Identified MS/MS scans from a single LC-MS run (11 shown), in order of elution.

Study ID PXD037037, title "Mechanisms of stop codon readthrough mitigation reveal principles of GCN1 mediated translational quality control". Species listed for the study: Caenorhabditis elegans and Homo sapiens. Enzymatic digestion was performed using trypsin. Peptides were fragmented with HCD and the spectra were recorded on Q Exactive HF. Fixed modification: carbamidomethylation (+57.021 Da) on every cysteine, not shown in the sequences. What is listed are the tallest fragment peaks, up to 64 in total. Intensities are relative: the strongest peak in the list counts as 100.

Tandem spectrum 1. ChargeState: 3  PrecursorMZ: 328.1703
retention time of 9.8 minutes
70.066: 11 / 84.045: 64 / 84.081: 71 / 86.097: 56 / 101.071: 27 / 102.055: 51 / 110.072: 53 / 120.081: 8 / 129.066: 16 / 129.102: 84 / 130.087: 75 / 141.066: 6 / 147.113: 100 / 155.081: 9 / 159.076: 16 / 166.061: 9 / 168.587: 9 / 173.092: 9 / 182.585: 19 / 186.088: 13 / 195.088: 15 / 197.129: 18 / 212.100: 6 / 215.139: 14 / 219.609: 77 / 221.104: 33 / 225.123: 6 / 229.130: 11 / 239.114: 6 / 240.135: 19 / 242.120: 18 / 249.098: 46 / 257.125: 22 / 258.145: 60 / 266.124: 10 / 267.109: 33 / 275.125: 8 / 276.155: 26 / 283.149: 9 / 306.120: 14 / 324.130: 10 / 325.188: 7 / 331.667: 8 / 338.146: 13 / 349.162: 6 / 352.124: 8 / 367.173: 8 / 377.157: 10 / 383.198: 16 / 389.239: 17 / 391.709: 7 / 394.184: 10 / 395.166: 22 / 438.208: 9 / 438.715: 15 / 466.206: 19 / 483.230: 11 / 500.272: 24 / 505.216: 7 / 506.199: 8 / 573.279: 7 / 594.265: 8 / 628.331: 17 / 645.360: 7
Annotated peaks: 147.113: y1 +K; 276.155: y2 +E; 389.239: y3 +L; 395.166: b3 +EQH; 466.206: b4 +A; 594.265: b5 +Q; 129.102: y1-H2O; 130.087: y1-NH3; 258.145: y2-H2O; 500.272: y4-NH3; 377.157: b3-H2O; 102.055: a1; 367.173: a3; 438.208: a4; 84.045: immonium E-H2O; 84.081: immonium K-NH3; 86.097: immonium L/I; 101.071: immonium Q; 110.072: immonium H
Proposed peptide: EQHAQLEK
Probability: 85%
Competing matches: EHQAQLEK - 10%
Two adjacent residues could be the other way round.
Chemical formula: C41H67N13O15 | Calculated mass: 981.4880 Da | Mass error: +1.1 ppm

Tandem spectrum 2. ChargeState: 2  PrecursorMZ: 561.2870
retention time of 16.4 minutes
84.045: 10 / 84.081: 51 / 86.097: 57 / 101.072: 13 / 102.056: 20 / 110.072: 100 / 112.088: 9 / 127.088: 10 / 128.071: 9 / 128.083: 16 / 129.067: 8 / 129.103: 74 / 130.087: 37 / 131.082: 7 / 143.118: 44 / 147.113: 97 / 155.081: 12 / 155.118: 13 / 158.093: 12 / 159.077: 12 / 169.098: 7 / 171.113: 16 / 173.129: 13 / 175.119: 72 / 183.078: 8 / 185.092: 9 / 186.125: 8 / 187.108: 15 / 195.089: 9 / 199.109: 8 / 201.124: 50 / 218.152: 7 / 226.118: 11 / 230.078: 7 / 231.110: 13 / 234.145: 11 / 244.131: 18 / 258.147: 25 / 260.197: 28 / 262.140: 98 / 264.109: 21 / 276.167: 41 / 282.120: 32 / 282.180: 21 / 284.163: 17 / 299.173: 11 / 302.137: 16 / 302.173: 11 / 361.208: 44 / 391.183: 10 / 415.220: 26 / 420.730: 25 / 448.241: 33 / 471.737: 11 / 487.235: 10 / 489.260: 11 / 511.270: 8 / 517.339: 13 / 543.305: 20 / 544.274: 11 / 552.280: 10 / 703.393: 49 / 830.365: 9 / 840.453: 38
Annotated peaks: 175.119: y1 +R; 703.393: y6; 840.453: y7 +H; 420.730: y7++; 489.260: y8++ +H; 282.120: b3 +SGH; 158.093: y1-NH3; 264.109: b3-H2O; 552.280: p-H2O++; 299.173: internal GIQ; 84.045: immonium Q-NH3; 86.097: immonium L/I; 101.072: immonium Q; 110.072: immonium H; 112.088: immonium R-NH3
Proposed peptide: SGHHGIQMVR
Probability: 90%
Competing matches: none found
Chemical formula: C46H76N18O13S | Calculated mass: 1120.5560 Da | Mass error: +3.1 ppm

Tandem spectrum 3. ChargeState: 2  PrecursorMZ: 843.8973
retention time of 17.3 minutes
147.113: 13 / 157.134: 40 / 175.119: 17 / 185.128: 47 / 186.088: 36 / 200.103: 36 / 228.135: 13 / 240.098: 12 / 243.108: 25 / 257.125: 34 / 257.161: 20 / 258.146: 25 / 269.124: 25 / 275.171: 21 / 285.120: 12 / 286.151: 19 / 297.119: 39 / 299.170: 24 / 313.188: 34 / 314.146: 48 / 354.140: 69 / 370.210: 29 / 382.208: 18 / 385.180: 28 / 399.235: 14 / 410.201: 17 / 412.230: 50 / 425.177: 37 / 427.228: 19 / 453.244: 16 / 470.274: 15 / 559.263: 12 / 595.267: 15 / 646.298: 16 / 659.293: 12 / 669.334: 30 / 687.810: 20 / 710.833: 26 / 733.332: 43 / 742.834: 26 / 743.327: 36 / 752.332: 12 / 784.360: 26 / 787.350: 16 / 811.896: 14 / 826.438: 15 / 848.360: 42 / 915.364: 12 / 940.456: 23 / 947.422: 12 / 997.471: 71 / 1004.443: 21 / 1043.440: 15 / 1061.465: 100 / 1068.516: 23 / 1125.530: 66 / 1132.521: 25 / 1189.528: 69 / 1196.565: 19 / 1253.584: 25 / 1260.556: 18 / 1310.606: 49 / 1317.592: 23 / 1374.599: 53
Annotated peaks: 147.113: y1 +K; 275.171: y2 +Q; 412.230: y3 +H; 559.263: y4 +M[+15.9949]; 646.298: y5 +S; 733.332: y6 +S; 848.360: y7 +D; 947.422: y8 +V; 1004.443: y9 +G; 1061.465: y10 +G; 1132.521: y11 +A; 1189.528: y12 +G; 595.267: y12++; 1260.556: y13 +A; 1317.592: y14 +G; 659.293: y14++; 1374.599: y15 +G; 687.810: y15++; 787.350: y17++ +AQ; 185.128: b2 +IA; 313.188: b3 +Q; 370.210: b4 +G; 427.228: b5 +G; 257.161: y2-H2O; 258.146: y2-NH3; 669.334: y6-CH4SO; 784.360: y7-CH4SO; 997.471: y10-CH4SO; 1043.440: y10-H2O; 1125.530: y12-CH4SO; 1196.565: y13-CH4SO; 1253.584: y14-CH4SO; 1310.606: y15-CH4SO; 742.834: y16-H2O++; 743.327: y16-NH3++; 410.201: b5-NH3; 157.134: a2; 399.235: a5; 811.896: p-CH4SO++; 186.088: internal QG; 200.103: internal AQ; 243.108: internal QGG; 257.125: internal AQG; 314.146: internal AQGG
Proposed peptide: IAQGGAGAGGVDSSM[+15.9949]HQK
Probability: 99%
Competing matches: none found
Chemical formula: C67H111N23O26S | Calculated mass: 1685.7791 Da | Mass error: +0.5 ppm

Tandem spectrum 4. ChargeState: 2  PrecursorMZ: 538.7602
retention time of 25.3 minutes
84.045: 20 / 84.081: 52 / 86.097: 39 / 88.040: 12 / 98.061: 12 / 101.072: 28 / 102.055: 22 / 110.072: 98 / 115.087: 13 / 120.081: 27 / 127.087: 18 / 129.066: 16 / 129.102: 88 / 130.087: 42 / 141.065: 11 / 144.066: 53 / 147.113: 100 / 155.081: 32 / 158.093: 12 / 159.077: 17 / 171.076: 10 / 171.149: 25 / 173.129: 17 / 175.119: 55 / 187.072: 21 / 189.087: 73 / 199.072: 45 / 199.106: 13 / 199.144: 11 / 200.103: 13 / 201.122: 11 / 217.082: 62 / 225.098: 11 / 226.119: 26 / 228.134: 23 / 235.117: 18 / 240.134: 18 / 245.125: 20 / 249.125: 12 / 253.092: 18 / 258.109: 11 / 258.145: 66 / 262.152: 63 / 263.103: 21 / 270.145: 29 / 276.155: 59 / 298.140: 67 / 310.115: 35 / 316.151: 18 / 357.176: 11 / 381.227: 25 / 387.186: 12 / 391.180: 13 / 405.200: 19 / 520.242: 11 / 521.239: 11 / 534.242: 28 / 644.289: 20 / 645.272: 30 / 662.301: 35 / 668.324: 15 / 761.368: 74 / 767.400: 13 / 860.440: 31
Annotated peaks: 147.113: y1 +K; 276.155: y2 +E; 405.200: y3 +E; 534.242: y4 +E; 662.301: y5 +Q; 761.368: y6 +V; 860.440: y7 +V; 217.082: b2 +DT; 316.151: b3 +V; 129.102: y1-H2O; 130.087: y1-NH3; 258.145: y2-H2O; 387.186: y3-H2O; 644.289: y5-H2O; 645.272: y5-NH3; 199.072: b2-H2O; 298.140: b3-H2O; 88.040: a1; 189.087: a2; 171.149: internal VV-CO; 173.129: internal TV-CO; 199.144: internal VV; 201.122: internal TV; 228.134: internal VQ; 258.109: internal QE; 357.176: internal VQE; 84.045: immonium E-H2O; 84.081: immonium K-NH3; 101.072: immonium Q; 102.055: immonium E
Proposed peptide: DTVVQEEEK
Probability: 99%
Competing matches: none found
Chemical formula: C44H73N11O20 | Calculated mass: 1075.5033 Da | Mass error: +2.3 ppm

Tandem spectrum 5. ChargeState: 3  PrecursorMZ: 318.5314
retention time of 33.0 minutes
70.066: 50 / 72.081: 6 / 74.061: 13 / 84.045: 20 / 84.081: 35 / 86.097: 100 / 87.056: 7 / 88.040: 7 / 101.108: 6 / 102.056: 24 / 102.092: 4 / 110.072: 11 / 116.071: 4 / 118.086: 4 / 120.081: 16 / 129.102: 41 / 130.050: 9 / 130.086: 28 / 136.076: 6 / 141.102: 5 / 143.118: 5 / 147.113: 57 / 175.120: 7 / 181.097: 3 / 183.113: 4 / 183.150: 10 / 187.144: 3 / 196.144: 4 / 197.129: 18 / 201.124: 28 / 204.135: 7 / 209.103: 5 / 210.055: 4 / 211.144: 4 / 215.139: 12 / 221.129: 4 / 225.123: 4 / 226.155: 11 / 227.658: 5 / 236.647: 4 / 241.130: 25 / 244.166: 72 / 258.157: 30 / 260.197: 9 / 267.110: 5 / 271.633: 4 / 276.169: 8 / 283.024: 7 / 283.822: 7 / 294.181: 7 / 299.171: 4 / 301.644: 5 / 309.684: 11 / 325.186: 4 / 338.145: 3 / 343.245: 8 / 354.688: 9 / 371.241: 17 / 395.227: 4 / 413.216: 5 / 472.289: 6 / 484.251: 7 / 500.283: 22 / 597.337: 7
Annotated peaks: 147.113: y1 +K; 74.061: y1++; 244.166: y2 +P; 227.658: y4++ +PI; 258.157: b2 +TR; 371.241: b3 +I; 500.283: b4 +E; 597.337: b5 +P; 299.171: b5++; 129.102: y1-H2O; 130.086: y1-NH3; 226.155: y2-H2O; 241.130: b2-NH3; 343.245: a3; 472.289: a4; 183.150: internal PI-CO; 211.144: internal PI; 70.066: immonium P; 84.045: immonium E-H2O; 84.081: immonium K-NH3; 86.097: immonium L/I; 101.108: immonium K; 102.056: immonium E
Proposed peptide: TRIEPIPK
Probability: 99%
Competing matches: none found
Chemical formula: C43H76N12O12 | Calculated mass: 952.5706 Da | Mass error: +1.9 ppm

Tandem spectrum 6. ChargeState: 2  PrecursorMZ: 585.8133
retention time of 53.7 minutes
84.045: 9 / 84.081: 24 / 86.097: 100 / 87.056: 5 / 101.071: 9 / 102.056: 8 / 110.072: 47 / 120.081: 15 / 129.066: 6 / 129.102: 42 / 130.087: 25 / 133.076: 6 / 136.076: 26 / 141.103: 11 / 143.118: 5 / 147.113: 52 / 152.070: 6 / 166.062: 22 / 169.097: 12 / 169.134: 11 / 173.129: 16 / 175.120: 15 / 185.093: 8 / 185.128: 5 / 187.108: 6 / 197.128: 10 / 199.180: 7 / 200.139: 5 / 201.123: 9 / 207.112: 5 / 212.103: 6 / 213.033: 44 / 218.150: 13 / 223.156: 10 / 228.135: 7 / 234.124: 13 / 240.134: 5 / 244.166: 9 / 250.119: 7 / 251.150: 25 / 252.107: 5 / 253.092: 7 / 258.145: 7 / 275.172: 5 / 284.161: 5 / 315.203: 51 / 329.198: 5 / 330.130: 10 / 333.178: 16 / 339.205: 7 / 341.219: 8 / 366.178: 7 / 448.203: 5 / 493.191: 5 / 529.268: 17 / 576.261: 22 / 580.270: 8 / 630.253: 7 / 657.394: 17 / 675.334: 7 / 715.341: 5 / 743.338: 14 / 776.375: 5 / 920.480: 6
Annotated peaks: 147.113: y1 +K; 218.150: y2 +A; 315.203: y3 +P; 920.480: y8; 529.268: y9++ +H; 251.150: b2 +IH; 366.178: b3 +D; 580.270: b5 +DV; 743.338: b6 +Y; 129.102: y1-H2O; 130.087: y1-NH3; 200.139: y2-H2O; 201.123: y2-NH3; 223.156: a2; 715.341: a6; 141.103: internal PA-CO; 169.097: internal PA; 253.092: internal HD; 330.130: internal DDV; 493.191: internal DDVY; 84.081: immonium K-NH3; 86.097: immonium L/I; 110.072: immonium H; 136.076: immonium Y
Proposed peptide: IHDDVYIPAK
Probability: 99%
Competing matches: none found
Chemical formula: C54H83N13O16 | Calculated mass: 1169.6081 Da | Mass error: +3.4 ppm

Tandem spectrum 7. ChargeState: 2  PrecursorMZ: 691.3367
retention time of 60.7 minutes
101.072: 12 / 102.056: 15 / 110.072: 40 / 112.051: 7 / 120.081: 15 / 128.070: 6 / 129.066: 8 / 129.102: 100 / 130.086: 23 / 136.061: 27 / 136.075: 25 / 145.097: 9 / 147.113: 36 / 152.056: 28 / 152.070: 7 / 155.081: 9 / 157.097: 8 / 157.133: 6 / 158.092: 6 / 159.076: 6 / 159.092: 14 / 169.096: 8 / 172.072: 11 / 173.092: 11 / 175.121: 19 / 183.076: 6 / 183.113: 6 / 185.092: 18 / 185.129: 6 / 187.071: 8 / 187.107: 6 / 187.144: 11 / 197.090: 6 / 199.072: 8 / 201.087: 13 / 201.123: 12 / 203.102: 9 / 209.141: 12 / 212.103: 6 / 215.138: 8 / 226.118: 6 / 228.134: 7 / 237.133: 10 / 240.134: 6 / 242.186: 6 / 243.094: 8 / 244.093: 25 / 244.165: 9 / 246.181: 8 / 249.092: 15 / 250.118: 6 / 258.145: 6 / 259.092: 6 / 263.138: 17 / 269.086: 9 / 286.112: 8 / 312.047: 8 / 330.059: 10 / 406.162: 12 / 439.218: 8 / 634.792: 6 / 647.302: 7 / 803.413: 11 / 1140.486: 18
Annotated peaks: 147.113: y1 +K; 439.218: y3 +YE; 1140.486: y9; 634.792: y10++ +K; 242.186: b2 +IK; 129.102: y1-H2O; 130.086: y1-NH3; 258.145: y2-H2O; 102.056: immonium E; 136.075: immonium Y; 159.092: immonium W
Proposed peptide: IKWEDEAAYEK
Probability: 90%
Competing matches: none found
Chemical formula: C63H92N14O21 | Calculated mass: 1380.6561 Da | Mass error: +2.0 ppm

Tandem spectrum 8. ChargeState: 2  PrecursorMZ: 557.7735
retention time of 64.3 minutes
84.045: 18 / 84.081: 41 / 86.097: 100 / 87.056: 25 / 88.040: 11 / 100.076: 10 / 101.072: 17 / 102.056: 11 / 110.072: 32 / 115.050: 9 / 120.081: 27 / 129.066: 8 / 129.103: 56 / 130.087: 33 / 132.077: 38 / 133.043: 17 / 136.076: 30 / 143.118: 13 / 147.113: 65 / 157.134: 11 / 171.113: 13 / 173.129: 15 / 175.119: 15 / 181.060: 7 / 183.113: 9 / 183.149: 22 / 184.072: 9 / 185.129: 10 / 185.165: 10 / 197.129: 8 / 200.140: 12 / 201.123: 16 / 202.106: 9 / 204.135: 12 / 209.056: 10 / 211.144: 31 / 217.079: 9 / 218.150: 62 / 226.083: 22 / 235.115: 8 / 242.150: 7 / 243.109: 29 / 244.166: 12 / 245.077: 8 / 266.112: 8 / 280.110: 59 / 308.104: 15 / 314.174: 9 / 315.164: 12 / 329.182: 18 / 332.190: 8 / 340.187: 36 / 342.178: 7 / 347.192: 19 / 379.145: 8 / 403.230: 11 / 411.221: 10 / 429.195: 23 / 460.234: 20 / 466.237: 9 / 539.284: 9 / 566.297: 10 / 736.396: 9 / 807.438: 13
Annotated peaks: 147.113: y1 +K; 204.135: y2 +G; 332.190: y3 +Q; 403.230: y4 +A; 566.297: y5 +Y; 340.187: y6++ +I; 736.396: y7 +G; 807.438: y8 +A; 308.104: b2 +CF; 379.145: b3 +A; 129.103: y1-H2O; 130.087: y1-NH3; 315.164: y3-NH3; 133.043: a1; 280.110: a2; 242.150: internal AGI; 84.045: immonium Q-NH3; 84.081: immonium K-NH3; 86.097: immonium L/I; 101.072: immonium Q; 120.081: immonium F; 136.076: immonium Y
Proposed peptide: CFAGIYAQGK
Probability: 99%
Competing matches: none found
Chemical formula: C50H75N13O14S | Calculated mass: 1113.5277 Da | Mass error: +4.2 ppm

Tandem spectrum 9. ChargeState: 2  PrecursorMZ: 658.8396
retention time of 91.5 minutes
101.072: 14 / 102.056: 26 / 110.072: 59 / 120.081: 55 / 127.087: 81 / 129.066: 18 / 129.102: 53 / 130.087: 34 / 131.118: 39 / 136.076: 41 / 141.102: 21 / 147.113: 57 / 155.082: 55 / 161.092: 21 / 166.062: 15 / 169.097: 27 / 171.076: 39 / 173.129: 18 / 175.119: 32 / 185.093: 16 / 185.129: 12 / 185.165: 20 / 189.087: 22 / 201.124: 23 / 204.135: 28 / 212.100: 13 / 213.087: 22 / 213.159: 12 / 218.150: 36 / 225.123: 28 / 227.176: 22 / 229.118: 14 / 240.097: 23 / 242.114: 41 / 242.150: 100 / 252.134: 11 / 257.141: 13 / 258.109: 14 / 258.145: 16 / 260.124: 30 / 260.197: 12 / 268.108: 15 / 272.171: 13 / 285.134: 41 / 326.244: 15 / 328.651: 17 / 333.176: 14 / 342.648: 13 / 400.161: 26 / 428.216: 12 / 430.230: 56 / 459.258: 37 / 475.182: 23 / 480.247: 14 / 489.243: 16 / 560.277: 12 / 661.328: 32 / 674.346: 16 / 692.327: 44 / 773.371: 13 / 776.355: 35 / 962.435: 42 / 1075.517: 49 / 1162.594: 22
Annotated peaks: 175.119: y1 +R; 489.243: y4 +GQE; 560.277: y5 +A; 661.328: y6 +T; 776.355: y7 +D; 962.435: y8 +W; 1075.517: y9 +I; 242.150: b2 +LQ; 225.123: b2-NH3; 101.072: immonium Q; 102.056: immonium E
Proposed peptide: LQIWDTAGQER
Probability: 90%
Competing matches: none found
Chemical formula: C57H89N17O19 | Calculated mass: 1315.6521 Da | Mass error: +9.5 ppm

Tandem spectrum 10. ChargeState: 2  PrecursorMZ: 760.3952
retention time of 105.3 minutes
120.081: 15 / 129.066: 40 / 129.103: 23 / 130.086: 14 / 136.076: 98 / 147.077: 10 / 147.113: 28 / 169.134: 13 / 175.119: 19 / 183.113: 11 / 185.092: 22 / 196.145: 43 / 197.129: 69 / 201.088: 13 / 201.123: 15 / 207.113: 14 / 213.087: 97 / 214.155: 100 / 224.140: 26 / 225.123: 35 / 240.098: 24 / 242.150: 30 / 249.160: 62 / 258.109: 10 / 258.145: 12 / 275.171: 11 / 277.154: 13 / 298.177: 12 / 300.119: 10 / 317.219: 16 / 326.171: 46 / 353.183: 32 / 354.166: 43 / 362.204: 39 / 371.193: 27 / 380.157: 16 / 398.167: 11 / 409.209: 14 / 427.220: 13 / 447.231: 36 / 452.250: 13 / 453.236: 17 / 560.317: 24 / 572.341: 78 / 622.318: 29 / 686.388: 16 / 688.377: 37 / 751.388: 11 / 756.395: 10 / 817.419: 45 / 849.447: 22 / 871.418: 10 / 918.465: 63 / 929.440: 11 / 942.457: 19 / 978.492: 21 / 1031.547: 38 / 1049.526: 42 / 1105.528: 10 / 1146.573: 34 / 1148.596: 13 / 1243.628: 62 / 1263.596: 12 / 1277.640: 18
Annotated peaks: 175.119: y1 +R; 447.231: y4 +SNA; 560.317: y5 +I; 688.377: y6 +Q; 817.419: y7 +E; 409.209: y7++; 918.465: y8 +T; 1031.547: y9 +L; 1146.573: y10 +D; 1243.628: y11 +P; 622.318: y11++; 277.154: b2 +LY; 942.457: b8-H2O; 249.160: a2; 751.388: p-H2O++; 326.171: internal PDL; 427.220: internal PDLT; 136.076: immonium Y
Proposed peptide: LYPDLTEQISNAR
Probability: 99%
Competing matches: none found
Chemical formula: C66H106N18O23 | Calculated mass: 1518.7678 Da | Mass error: +5.3 ppm
Likely co-fragmented peptide: QIEVAEYNPLSQK, charge 2, m/z 759.90; its peaks: 147.113: y1; 242.150: b2; 275.171: y2; 362.204: y3; 371.193: b3; 572.341: y5; 686.388: y6; 849.447: y7; 978.492: y8; 1049.526: y9; 1148.596: y10; 1277.640: y11

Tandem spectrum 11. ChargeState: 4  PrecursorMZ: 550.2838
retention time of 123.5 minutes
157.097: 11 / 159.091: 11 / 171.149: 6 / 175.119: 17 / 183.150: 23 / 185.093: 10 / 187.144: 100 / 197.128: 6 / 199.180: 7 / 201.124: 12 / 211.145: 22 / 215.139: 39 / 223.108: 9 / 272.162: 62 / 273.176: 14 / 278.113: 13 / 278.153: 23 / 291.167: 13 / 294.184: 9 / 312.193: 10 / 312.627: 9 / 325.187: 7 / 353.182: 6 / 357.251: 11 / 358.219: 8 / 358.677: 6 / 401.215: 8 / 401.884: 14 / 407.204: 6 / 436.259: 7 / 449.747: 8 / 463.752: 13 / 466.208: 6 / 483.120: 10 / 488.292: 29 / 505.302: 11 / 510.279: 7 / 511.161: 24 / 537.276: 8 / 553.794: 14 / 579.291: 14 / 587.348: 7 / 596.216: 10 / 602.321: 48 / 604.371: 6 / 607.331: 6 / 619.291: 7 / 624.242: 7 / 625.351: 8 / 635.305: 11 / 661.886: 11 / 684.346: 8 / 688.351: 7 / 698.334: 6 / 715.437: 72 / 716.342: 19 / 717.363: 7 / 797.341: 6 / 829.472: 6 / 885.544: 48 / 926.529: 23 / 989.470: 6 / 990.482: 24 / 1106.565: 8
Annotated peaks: 278.153: y2 +MK; 488.292: y4 +PL; 625.351: y5 +H; 510.279: y9++; 553.794: y10++ +S; 602.321: y11++ +P; 401.884: y11+++; 278.113: b2 +YN; 797.341: b7
Proposed peptide: YNFDSLGVVPSSGHLHPLMK
Probability: 90%
Competing matches: none found
Chemical formula: C100H152N26O28S | Calculated mass: 2197.0990 Da | Mass error: +3.2 ppm